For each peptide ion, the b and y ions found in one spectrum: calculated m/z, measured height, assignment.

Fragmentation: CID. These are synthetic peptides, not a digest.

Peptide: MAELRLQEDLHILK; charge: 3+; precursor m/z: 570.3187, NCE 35
187.1441	1	y3(2+)
203.0849	6	b2
260.1969	3	y2
301.1600	1	b5(2+)
312.2156	4	y5(2+)
332.1275	4	b3
357.7020	1	b6(2+)
369.7291	2	y6(2+)
373.2809	2	y3
421.7313	2	b7(2+)
434.2504	1	y7(2+)
445.2115	2	b4
486.2526	4	b8(2+)
498.2797	2	y8(2+)
510.3398	4	y4
543.7661	6	b9(2+)
554.8217	14	y9(2+)
600.3081	1	b10(2+)
601.3126	1	b5
623.4239	3	y5
632.8723	8	y10(2+)
668.8375	6	b11(2+)
689.4142	28	y11(2+)
714.3967	2	b6
725.3796	19	b12(2+)
738.4509	4	y6
753.9355	100	y12(2+)
781.9216	12	b13(2+)
789.4541	83	y13(2+)
842.4553	1	b7
867.4935	3	y7
971.4979	1	b8
995.5520	1	y8
1086.5248	1	b9
1108.6361	1	y9
1199.6089	1	b10

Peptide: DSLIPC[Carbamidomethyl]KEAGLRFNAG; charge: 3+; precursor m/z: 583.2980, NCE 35
203.0663	2	b2
261.1194	1	y3
282.6481	1	y5(2+)
316.1503	20	b3
339.1901	1	y6(2+)
403.2194	3	y8(2+)
407.7100	1	b7(2+)
408.1878	4	y4
429.2344	35	b4
472.2313	2	b8(2+)
507.7499	10	b9(2+)
526.2871	5	b5
531.7881	8	y10(2+)
536.2606	13	b10(2+)
564.2889	18	y5
592.8026	1	b11(2+)
660.3299	100	y12(2+)
670.8532	13	b12(2+)
677.3729	3	y6
686.3178	2	b6
734.3944	11	y7
744.3874	6	b13(2+)
773.4139	16	y14(2+)
801.4089	34	b14(2+)
805.4315	1	y8
814.4128	1	b7
816.9299	1	y15(2+)
836.9274	11	b15(2+)
934.4741	1	y9
943.4553	2	b8
1014.4924	1	b9
1062.5691	1	y10
1071.5139	1	b10

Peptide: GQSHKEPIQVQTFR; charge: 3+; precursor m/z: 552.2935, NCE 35
175.1190	3	y1
186.0873	7	b2
205.5928	1	b4(2+)
212.1212	1	y3(2+)
273.1194	3	b3
276.1505	3	y4(2+)
322.1874	8	y2
325.6847	6	y5(2+)
334.1616	3	b6(2+)
382.6879	8	b7(2+)
389.7140	5	y6(2+)
410.1783	7	b4
423.2350	27	y3
439.2299	53	b8(2+)
446.2560	3	y7(2+)
494.7823	57	y8(2+)
503.2592	37	b9(2+)
538.2732	8	b5
551.2936	1	y4
559.3036	2	y9(2+)
616.8228	9	b11(2+)
623.3511	26	y10(2+)
650.3621	77	y5
667.3158	23	b6
667.3466	23	b12(2+)
691.8806	46	y11(2+)
735.3966	100	y12(2+)
740.8808	4	b13(2+)
764.3686	2	b7
778.4206	68	y6
799.4259	1	y13(2+)
877.4526	20	b8
891.5047	3	y7
988.5574	9	y8
1005.5112	4	b9
1104.5796	2	b10
1117.6000	5	y9
1245.6949	1	y10

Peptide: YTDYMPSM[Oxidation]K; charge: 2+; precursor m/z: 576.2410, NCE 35
265.1183	28	b2
294.1482	1	y2
305.1404	1	y5(2+)
380.1452	22	b3
381.1802	6	y3
386.6721	1	y6(2+)
444.1855	3	y7(2+)
478.2330	100	y4
494.7094	6	y8(2+)
543.2086	32	b4
609.2735	45	y5
674.2490	38	b5
771.3018	2	b6
772.3368	26	y6
858.3339	1	b7
887.3638	98	y7
988.4114	9	y8
1005.3692	5	b8

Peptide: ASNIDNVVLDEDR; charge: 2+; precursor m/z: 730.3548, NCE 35
273.1194	5	b3
290.1459	5	y2
386.2034	10	b4
419.1885	14	y3
423.2218	1	y7(2+)
480.2433	1	y8(2+)
501.2303	8	b5
534.2155	54	y4
594.2988	1	y10(2+)
615.2733	4	b6
647.2995	67	y5
651.3203	14	y11(2+)
694.8362	2	y12(2+)
714.3417	29	b7
746.3679	100	y6
813.4101	22	b8
845.4363	17	y7
926.4942	20	b9
959.4792	25	y8
1041.5211	8	b10
1074.5062	66	y9
1170.5637	5	b11
1187.5902	9	y10
1285.5907	3	b12
1301.6332	1	y11
1388.6652	1	y12

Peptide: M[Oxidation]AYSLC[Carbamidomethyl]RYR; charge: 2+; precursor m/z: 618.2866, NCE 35
175.1190	27	y1
219.0798	46	b2
327.6606	5	y4(2+)
338.1823	98	y2
382.1431	94	b3
384.2027	21	y5(2+)
427.7187	38	y6(2+)
449.6991	19	b7(2+)
469.1751	22	b4
494.2834	36	y3
509.2504	81	y7(2+)
544.7689	62	y8(2+)
582.2592	55	b5
654.3140	36	y4
742.2899	17	b6
767.3981	16	y5
854.4301	40	y6
898.3910	84	b7
1017.4935	10	y7
1061.4543	100	b8
1088.5305	12	y8

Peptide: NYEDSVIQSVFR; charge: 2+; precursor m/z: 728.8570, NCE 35
278.1135	15	b2
322.1874	22	y2
375.2189	1	y6(2+)
407.1561	14	b3
421.2558	12	y3
468.2691	1	y8(2+)
508.2878	58	y4
522.1830	11	b4
525.7825	1	y9(2+)
590.3038	3	y10(2+)
609.2151	9	b5
636.3464	57	y5
671.8355	11	y11(2+)
708.2835	33	b6
749.4304	100	y6
821.3676	23	b7
848.4988	17	y7
935.5309	24	y8
949.4261	21	b8
1036.4581	8	b9
1050.5579	42	y9
1135.5266	9	b10
1179.6005	48	y10
1282.5950	6	b11

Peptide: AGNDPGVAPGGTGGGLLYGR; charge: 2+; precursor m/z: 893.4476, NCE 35
358.1357	2	b4
395.2037	3	y3
455.1885	1	b5
504.2671	1	y11(2+)
508.2878	3	y4
512.2100	2	b6
552.7935	1	y12(2+)
588.3120	1	y13(2+)
611.2784	27	b7
621.3719	1	y5
666.3569	3	y15(2+)
678.3933	1	y6
682.3155	45	b8
714.8834	65	y16(2+)
735.4148	1	y7
772.3968	3	y17(2+)
779.3682	2	b9
792.4363	5	y8
829.4183	2	y18(2+)
836.3897	1	b10
857.9290	1	y19(2+)
893.4112	1	b11
893.4839	1	y9
950.5054	2	y10
994.4589	1	b12
1007.5269	3	y11
1051.4803	1	b13
1104.5796	100	y12
1108.5018	1	b14
1165.5232	1	b15
1175.6167	52	y13
1274.6852	2	y14
1278.6073	2	b16
1331.7067	2	y15
1391.6914	3	b17
1428.7594	6	y16
1543.7864	1	y17
1554.7546	2	b18
1611.7761	1	b19

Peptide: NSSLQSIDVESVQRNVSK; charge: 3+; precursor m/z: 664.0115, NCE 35
202.0822	3	b2
224.1317	1	y4(2+)
234.1448	1	y2
289.1143	1	b3
302.1823	1	y5(2+)
333.2133	1	y3
366.2116	1	y6(2+)
402.1983	2	b4
447.2562	1	y4
459.2618	2	y8(2+)
523.7831	1	y9(2+)
530.2569	3	b5
573.3173	4	y10(2+)
603.3573	1	y5
617.2889	3	b6
630.8307	6	y11(2+)
687.3728	11	y12(2+)
730.8888	42	y13(2+)
731.4158	42	y6
772.3892	1	b14(2+)
794.9181	66	y14(2+)
829.4106	1	b15(2+)
845.4000	1	b8
878.9448	1	b16(2+)
894.9761	100	y16(2+)
917.5163	1	y8
922.4609	2	b17(2+)
1046.5588	1	y9
1073.5110	1	b10
1145.6273	1	y10
1259.6113	1	b12

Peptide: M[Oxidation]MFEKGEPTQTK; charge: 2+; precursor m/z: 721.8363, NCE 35
248.1605	8	y2
279.0832	10	b2
352.1847	1	y6(2+)
376.2191	3	y3
426.1516	37	b3
435.1802	1	b7(2+)
477.2667	5	y4
483.7066	1	b8(2+)
509.2642	2	y9(2+)
534.2305	4	b9(2+)
555.1942	17	b4
574.3195	83	y5
582.7984	25	y10(2+)
598.2598	3	b10(2+)
648.3187	19	y11(2+)
648.7836	19	b11(2+)
683.2891	15	b5
703.3621	100	y6
740.3106	1	b6
760.3835	71	y7
869.3532	46	b7
888.4785	38	y8
966.4059	1	b8
1017.5211	25	y9
1067.4536	6	b9
1164.5895	14	y10
1195.5122	7	b10
1295.6300	1	y11
1296.5599	6	b11

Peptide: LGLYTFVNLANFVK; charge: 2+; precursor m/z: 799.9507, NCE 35
246.1812	4	y2
284.1969	8	b3
393.2496	15	y3
403.2320	1	y7(2+)
447.2602	8	b4
507.2926	58	y4
526.3004	2	y9(2+)
548.3079	8	b5
576.8242	1	y10(2+)
578.3297	46	y5
658.3559	10	y11(2+)
691.4138	22	y6
695.3763	19	b6
714.8979	4	y12(2+)
743.4086	1	y13(2+)
794.4447	1	b7
805.4567	34	y7
904.5251	99	y8
908.4876	6	b8
1021.5717	14	b9
1051.5935	93	y9
1092.6088	29	b10
1152.6411	100	y10
1206.6517	12	b11
1315.7045	30	y11
1353.7201	11	b12
1428.7886	1	y12
1452.7886	25	b13
1485.8101	1	y13